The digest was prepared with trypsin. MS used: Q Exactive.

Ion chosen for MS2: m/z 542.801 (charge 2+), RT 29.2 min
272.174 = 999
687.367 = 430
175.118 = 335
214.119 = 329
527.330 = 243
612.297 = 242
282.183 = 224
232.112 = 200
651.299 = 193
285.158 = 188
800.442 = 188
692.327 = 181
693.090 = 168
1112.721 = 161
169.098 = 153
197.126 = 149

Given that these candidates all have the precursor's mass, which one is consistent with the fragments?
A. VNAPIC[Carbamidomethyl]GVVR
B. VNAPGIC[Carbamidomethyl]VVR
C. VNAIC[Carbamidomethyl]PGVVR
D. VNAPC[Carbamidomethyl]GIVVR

C.

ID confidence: 99%
Fragment ions:
175.118,y1
214.119,b2
285.158,b3
527.330,y5
687.367,y6
800.442,y7